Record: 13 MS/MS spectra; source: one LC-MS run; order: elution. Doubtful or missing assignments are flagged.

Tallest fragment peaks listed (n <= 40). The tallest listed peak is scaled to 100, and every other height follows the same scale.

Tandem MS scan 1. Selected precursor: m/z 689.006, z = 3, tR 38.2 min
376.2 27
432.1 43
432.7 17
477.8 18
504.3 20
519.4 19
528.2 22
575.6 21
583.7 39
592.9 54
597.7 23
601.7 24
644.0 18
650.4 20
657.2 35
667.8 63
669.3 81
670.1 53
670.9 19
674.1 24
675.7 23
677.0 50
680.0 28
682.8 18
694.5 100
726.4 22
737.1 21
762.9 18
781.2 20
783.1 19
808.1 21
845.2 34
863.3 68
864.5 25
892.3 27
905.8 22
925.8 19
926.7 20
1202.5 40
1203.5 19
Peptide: HSLNSSSASTTEPDFQK(tmt)
Posterior probability: 85%
Lower-ranked matches: n/a
Chemical formula: C84[13C]4H138N23[15N]O33 | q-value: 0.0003
Fragment annotation:
- 376.2: y1
- 432.1: y5++
- 477.8: b10-H2O++
- 504.3: y2
- 528.2: b11-H2O++
- 592.9: b12-H2O++
- 597.7: y8++
- 601.7: b12++
- 650.4: b13++
- 677.0: y10++
- 781.2: b15++
- 845.2: b16++
- 863.3: y5
- 1202.5: b12
- 1203.5: b12 M+1

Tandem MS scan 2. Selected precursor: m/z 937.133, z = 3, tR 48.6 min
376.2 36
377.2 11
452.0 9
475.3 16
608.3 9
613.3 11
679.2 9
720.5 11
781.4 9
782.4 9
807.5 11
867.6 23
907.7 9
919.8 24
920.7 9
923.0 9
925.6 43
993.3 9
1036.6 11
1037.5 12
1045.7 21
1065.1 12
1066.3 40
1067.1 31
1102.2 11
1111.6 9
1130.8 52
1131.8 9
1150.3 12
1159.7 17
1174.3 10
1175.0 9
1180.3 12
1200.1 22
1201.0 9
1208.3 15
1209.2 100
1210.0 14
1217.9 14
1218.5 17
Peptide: (tmt)-APNTPASGANGDGSMSQTQSGSTVK(tmt) as its M+1 isotope
Posterior probability: 60%
Lower-ranked matches: (tmt)-APNTPASGAN(deam)GDGSMSQTQSGSTVK(tmt) [25%]
Fragment annotation, assuming the first:
- 376.2: y1
- 377.2: y1 M+1
- 475.3: y2
- 613.3: b4
- 720.5: y5
- 781.4: b6
- 807.5: y6
- 925.6: b8
- 1036.6: y8

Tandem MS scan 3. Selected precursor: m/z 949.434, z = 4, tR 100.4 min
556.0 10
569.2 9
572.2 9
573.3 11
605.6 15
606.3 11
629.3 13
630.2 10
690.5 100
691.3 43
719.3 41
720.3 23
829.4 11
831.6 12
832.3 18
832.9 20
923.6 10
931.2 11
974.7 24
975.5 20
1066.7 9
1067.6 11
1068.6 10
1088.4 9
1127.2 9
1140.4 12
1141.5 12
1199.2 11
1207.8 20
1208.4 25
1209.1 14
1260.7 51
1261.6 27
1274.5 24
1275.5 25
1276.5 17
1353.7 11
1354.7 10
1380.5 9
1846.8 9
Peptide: (tmt)-GDP(ox)GFP(ox)GAQGEP(ox)GSQGEP(ox)GDP(ox)GLP(ox)GPPGLSIGDGDQR
Posterior probability: 30%
Lower-ranked matches: (tmt)-GDP(ox)GFP(ox)GAQGEP(ox)GSQGEP(ox)GDP(ox)GLPGPP(ox)GLSIGDGDQR [5%]
The fragments leave the site open.
Fragment annotation, assuming the first:
- 572.2: b4
- 573.3: b10++ or y5-NH3
- 606.3: y12++
- 629.3: y6-H2O
- 719.3: b5
- 720.3: b5 M+1
- 829.4: y8-H2O
- 832.3: b6
- 832.9: y17++
- 923.6: b17++
- 1088.4: b9
- 1207.8: b23++
- 1260.7: y26++
- 1274.5: b11
- 1380.5: b27-H2O++

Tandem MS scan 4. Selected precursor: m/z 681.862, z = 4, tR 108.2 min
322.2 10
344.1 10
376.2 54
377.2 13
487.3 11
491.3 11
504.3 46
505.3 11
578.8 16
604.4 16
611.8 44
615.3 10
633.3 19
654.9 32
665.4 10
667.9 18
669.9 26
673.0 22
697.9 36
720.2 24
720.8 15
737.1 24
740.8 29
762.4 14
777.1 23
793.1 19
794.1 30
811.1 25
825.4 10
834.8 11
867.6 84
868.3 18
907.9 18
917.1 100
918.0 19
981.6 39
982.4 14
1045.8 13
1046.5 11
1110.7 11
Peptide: (tmt)-DLGALAQVHAENGDIVEEEQK(tmt) as its M+1 isotope
Posterior probability: 99%
Lower-ranked matches: n/a
Chemical formula: C111[13C]8H193N29[15N]2O41 | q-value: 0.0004
Fragment annotation:
- 376.2: y1
- 377.2: y1 M+1
- 487.3: a3 or y2-NH3
- 504.3: y2
- 505.3: y2 M+1
- 615.3: y3-H2O
- 633.3: y3
- 667.9: b11++
- 737.1: y18+++
- 762.4: y4
- 794.1: y20+++
- 811.1: b14++
- 867.6: b15++
- 907.9: b16-H2O++
- 917.1: b16++
- 981.6: b17++
- 1045.8: b18++
- 1110.7: b19++

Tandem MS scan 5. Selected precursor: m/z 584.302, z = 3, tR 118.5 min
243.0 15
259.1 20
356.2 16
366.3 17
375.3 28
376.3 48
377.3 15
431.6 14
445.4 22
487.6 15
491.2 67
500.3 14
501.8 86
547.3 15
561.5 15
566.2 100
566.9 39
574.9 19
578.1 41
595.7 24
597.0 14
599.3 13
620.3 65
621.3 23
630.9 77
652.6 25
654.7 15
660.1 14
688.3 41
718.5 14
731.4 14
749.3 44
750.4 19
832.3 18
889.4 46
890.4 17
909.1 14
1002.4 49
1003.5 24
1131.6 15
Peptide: (tmt)-GYFEYIEEN(deam)K(tmt)
Posterior probability: 99%
Lower-ranked matches: n/a
Chemical formula: C76[13C]8H121N13[15N]2O25 | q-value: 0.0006
Fragment annotation:
- 259.1: a1
- 375.3: y4++
- 376.3: y1
- 377.3: y1 M+1
- 431.6: y5++
- 445.4: b5++
- 491.2: y2
- 501.8: b6++
- 566.2: b7++
- 620.3: y3
- 621.3: y3 M+1
- 630.9: b8++
- 688.3: b9++
- 731.4: y4-H2O
- 749.3: y4
- 750.4: y4 M+1
- 889.4: b5
- 890.4: b5 M+1
- 1002.4: b6
- 1003.5: b6 M+1
- 1131.6: b7

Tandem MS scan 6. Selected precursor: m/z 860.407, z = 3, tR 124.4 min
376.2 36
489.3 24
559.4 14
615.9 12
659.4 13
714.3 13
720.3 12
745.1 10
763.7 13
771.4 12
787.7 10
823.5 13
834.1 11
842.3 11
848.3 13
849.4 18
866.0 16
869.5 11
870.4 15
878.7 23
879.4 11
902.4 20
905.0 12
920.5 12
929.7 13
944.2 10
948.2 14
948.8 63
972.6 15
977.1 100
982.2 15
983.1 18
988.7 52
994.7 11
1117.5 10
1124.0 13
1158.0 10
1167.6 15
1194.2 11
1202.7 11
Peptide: (tmt)-M(ox)QQNIQELEEQLEEEESAR as its M+1 isotope
Posterior probability: 40%
Lower-ranked matches: (tmt)-M(ox)QQNIQELEEQ(deam)LEEEESAR [20%]
Fragment annotation, assuming the first:
- 720.3: y6
- 745.1: b10++
- 849.4: y7
- 988.7: b6
- 994.7: b14++
- 1117.5: b7
- 1158.0: b17-H2O++
- 1202.7: b18++ or a8

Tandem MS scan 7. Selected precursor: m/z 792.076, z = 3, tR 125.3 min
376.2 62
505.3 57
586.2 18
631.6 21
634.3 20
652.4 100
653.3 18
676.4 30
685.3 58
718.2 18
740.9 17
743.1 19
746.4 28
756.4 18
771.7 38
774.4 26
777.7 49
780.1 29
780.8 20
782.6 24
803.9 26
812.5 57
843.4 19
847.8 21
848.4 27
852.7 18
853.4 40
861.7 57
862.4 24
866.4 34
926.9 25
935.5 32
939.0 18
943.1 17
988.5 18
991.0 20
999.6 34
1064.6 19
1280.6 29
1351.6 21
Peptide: (tmt)-GGELVYTDSEAR(cit)DVFEK(tmt)
Posterior probability: 90%
Lower-ranked matches: n/a
Chemical formula: C99[13C]8H166N22[15N]2O36 | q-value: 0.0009
Fragment annotation:
- 376.2: y1
- 505.3: y2
- 586.2: b4
- 634.3: y3-H2O
- 652.4: y3
- 653.3: y3 M+1
- 676.4: b11++
- 685.3: b5
- 812.5: b13++
- 848.4: b6
- 861.7: b14++
- 866.4: y5
- 926.9: b15-NH3++ or b15-H2O++
- 935.5: b15++
- 991.0: b16-H2O++
- 1064.6: b8
- 1280.6: b10
- 1351.6: b11

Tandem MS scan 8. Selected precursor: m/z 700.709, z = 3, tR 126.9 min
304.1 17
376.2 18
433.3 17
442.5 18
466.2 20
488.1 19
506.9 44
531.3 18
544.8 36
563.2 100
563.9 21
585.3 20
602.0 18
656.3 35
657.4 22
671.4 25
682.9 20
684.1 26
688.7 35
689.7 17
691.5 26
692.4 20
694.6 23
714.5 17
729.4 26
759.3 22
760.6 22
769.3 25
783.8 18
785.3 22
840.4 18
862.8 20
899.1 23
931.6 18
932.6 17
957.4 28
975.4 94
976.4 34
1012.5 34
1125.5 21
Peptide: (tmt)-ANLQIDQIN(deam)TDLNLER
Posterior probability: 80%
Lower-ranked matches: n/a
Fragment annotation:
- 304.1: y2
- 488.1: y8++
- 506.9: b7++
- 531.3: y4
- 544.8: y9++
- 563.2: b8++
- 656.3: b4
- 671.4: b10++
- 694.6: prec-H2O+++
- 759.3: y6
- 769.3: b5
- 785.3: b12++
- 899.1: b14++
- 957.4: y8-H2O
- 975.4: y8
- 976.4: y8 M+1
- 1012.5: b7
- 1125.5: b8

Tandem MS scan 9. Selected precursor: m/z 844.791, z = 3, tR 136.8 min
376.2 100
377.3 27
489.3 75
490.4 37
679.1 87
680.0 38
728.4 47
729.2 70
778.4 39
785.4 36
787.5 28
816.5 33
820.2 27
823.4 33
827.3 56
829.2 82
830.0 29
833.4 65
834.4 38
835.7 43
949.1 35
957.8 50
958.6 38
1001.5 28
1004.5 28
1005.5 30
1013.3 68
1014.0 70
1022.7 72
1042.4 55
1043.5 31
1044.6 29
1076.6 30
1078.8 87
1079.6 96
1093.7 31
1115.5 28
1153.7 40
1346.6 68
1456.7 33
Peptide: (tmt)-VEN(deam)QENVSNLVIEDTELK(tmt)
Posterior probability: 25%
Lower-ranked matches: (tmt)-VENQEN(deam)VSNLVIEDTELK(tmt) [20%]; (tmt)-VENQ(deam)ENVSNLVIEDTELK(tmt) [20%]; (tmt)-VENQENVSN(deam)LVIEDTELK(tmt) [15%]
The fragments leave the site open.
Fragment annotation, assuming the first:
- 376.2: y1
- 377.3: y1 M+1
- 489.3: y2
- 679.1: b10++
- 729.2: b11++
- 785.4: b12++
- 949.1: b15-H2O++
- 957.8: b15++
- 1022.7: b16++
- 1076.6: y7
- 1456.7: b11

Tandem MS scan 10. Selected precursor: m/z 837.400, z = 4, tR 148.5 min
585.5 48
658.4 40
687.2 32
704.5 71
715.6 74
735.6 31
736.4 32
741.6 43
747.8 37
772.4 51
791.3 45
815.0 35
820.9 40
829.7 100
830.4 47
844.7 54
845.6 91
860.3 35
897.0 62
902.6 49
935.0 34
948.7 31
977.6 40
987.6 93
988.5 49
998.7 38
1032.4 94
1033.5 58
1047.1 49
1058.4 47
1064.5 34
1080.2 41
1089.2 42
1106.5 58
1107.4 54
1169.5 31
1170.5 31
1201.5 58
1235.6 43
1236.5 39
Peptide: (tmt)-FWEVISDEHGIDPTGTYHGDSDLQLER as its M+1 isotope
Posterior probability: 80%
Lower-ranked matches: n/a
Fragment annotation:
- 658.4: y5
- 791.3: b4 or b19+++
- 829.7: b20+++ or b12++
- 860.3: y7
- 902.6: y16++
- 987.6: y18++
- 1032.4: y9
- 1033.5: y9 M+1
- 1089.2: b17++
- 1106.5: b7
- 1169.5: y10
- 1235.6: b8
- 1236.5: b8 M+1

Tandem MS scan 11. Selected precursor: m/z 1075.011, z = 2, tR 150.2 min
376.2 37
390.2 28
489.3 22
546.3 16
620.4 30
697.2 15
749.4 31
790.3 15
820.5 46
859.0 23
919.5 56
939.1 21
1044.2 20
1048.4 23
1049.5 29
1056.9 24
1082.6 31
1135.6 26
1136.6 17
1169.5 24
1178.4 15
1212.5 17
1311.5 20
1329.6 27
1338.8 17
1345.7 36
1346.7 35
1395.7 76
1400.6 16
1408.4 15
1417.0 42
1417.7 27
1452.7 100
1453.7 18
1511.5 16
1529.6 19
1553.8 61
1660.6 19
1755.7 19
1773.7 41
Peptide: DSTEYTGPESYVAEMIK(tmt)
Posterior probability: 99%
Lower-ranked matches: n/a
Chemical formula: C91[13C]4H146N19[15N]O34S | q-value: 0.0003
Fragment annotation:
- 376.2: y1
- 489.3: y2
- 620.4: y3
- 697.2: b6
- 749.4: y4
- 820.5: y5
- 859.0: y13++
- 919.5: y6
- 1049.5: b10-H2O
- 1082.6: y7
- 1169.5: y8
- 1212.5: b11-H2O
- 1311.5: b12-H2O
- 1329.6: b12
- 1395.7: y10
- 1400.6: b13
- 1452.7: y11
- 1453.7: y11 M+1
- 1511.5: b14-H2O
- 1529.6: b14
- 1553.8: y12
- 1660.6: b15
- 1755.7: b16-H2O
- 1773.7: b16

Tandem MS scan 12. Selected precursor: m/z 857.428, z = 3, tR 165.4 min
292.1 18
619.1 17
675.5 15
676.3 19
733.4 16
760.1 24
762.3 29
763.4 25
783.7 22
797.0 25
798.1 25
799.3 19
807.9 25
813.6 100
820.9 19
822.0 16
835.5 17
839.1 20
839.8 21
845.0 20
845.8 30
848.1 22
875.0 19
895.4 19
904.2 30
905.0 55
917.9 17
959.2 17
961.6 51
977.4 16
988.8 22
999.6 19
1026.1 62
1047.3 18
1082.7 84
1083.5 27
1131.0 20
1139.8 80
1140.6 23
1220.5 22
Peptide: (tmt)-EENVGLHQTLDQTLNELNC(cam)I as its M+1 isotope
Posterior probability: 80%
Lower-ranked matches: (tmt)-EENVGLHQTLDQTLNELN(deam)C(cam)I [10%]
Fragment annotation, assuming the first:
- 292.1: y2
- 676.3: b10++
- 733.4: b11++
- 762.3: y6
- 839.1: b13-H2O++
- 848.1: b13++
- 905.0: b14++
- 961.6: b15++
- 1026.1: b16++
- 1082.7: b17++
- 1139.8: b18++
- 1220.5: b9-NH3

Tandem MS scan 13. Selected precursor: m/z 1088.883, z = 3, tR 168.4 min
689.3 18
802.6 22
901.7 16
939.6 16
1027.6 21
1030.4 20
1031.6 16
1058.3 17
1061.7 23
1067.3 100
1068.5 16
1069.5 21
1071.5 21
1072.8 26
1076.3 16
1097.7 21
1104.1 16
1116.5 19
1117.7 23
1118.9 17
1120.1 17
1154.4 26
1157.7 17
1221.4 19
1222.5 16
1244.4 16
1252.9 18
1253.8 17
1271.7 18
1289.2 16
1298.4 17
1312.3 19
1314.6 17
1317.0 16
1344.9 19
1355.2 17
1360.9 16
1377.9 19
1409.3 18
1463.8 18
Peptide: (tmt)-LSDVDR(cit)DGM(ox)LDDEEFALASHLIEAK(tmt)
Posterior probability: 75%
Lower-ranked matches: (tmt)-LSDVDRDGM(ox)LDDEEFALASHLIEAK(tmt) as its M+1 isotope [10%]
Either deamidation, or the instrument picked a heavier isotope.
Fragment annotation, assuming the first:
- 802.6: y5
- 901.7: y14++
- 939.6: y6
- 1071.5: b8-NH3
- 1097.7: y8
- 1117.7: y18++
- 1120.1: b18++
- 1360.9: y22++
- 1463.8: b11

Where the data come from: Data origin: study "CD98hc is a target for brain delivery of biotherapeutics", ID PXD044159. The analysed material came from Homo sapiens. Peptides were produced with trypsin as the protease. Instrument: Orbitrap Fusion (fragmentation by CID). Fragments were measured at unit resolution, so match them within 0.5 m/z.